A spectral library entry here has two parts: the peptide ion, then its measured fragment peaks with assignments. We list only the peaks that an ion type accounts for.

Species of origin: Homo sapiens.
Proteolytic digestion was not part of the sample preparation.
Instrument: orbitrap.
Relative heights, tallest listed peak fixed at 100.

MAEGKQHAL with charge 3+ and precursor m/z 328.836
132.1023  48 "y1" | 175.0906  23 "a2"
203.1395  28 "y2" | 340.1984  44 "y3"
451.2386  43 "internal GKQH" | 653.3730  100 "y6"
764.4065  45 "y7-H2O"
Match confidence: confident

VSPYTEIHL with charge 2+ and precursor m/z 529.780
86.0969  15 "imm(L/I)" | 110.0716  8 "imm(H)"
132.1019  3 "y1" | 136.0756  5 "imm(Y)"
159.1128  12 "a2" | 187.1078  10 "b2"
233.1283  16 "internal PY-CO" | 251.1497  3 "y2-H2O"
261.1231  8 "internal PY" | 269.1609  14 "y2"
362.1718  2 "internal PYT" | 382.2451  5 "y3"
491.2126  7 "internal PYTE" | 604.2976  4 "internal PYTEI"
612.3344  22 "y5" | 741.3553  14 "internal PYTEIH"
775.3968  21 "y6" | 854.4377  14 "y7-H2O"
872.4512  100 "y7"
Match confidence: confident

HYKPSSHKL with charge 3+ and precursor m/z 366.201
132.1023  19 "y1" | 136.0762  37 "imm(Y)"
260.1979  17 "y2" | 266.1619  22 "y7+++"
273.1355  99 "a2" | 301.1302  100 "b2"
312.1313  14 "internal SSH" | 353.1952  10 "internal SHK"
409.1839  17 "internal PSSH" | 440.2260  21 "internal SSHK"
537.2794  54 "internal PSSHK" | 553.3077  11 "y5-H2O"
668.3746  22 "y6" | 700.3418  12 "b6"
809.4084  58 "a7" | 837.4028  26 "b7"
Match confidence: confident